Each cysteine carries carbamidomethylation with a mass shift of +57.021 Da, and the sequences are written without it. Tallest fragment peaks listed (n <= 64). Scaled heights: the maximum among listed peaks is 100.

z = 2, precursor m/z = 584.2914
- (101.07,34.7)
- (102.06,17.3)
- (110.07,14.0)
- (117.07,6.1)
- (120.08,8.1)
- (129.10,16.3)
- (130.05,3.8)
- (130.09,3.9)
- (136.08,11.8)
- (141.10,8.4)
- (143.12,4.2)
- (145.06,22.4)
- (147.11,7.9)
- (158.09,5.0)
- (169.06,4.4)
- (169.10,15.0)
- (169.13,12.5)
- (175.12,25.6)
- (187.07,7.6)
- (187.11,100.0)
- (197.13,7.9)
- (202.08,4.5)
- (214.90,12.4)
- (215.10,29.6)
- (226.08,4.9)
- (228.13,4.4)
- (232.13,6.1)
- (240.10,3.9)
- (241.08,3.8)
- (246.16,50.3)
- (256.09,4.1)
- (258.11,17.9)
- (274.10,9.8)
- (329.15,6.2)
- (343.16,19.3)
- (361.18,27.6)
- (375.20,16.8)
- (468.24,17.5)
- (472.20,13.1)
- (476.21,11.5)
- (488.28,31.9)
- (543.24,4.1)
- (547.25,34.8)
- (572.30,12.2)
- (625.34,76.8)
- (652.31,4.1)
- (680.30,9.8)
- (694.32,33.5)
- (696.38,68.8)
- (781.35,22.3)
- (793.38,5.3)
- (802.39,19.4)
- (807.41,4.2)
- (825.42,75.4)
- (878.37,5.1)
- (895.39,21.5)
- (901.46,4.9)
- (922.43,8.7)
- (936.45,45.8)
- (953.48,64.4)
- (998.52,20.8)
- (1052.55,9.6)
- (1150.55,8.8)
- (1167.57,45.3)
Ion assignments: y1 175.12, y2 246.16, y3 375.20, y4 488.28, y5 625.34, y6 696.38, y7 825.42, y8 953.48, y9 1052.55, b2 215.10, b3 343.16, b4 472.20, b5 543.24, b6 680.30, b7 793.38, b8 922.43, y1-NH3 158.09, y7-H2O 807.41, y8-NH3 936.45, y8-H2O²⁺ 468.24, a2 187.11, a6 652.31, parent 1167.57, int VQ 228.13, int QE-H2O 240.10, int QE 258.11, int QEA 329.15, immonium Q 101.07, immonium E 102.06, immonium H 110.07
Top candidate: DVQEAHLEAR
Confidence: 99%
Other contenders: none close
Precursor error: +0.2 ppm
Intensity explained: 67%
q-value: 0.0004
Source protein: Protein FLX-like 4 (LOC107794459, A0A1S4A768)
Protein positions: 122-131
Precursor neutral mass: 1166.568 Da

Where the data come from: organism=Nicotiana benthamiana. Recorded for this sample: material: leaf; extract: streptavidin-enriched biotinylated proteins; treatment: biotin labelling; method: Q Exactive HF, top7; pooled peak list. The protease used was trypsin. Multiply charged fragments may be listed at their singly charged m/z, since the data were charge-deconvoluted.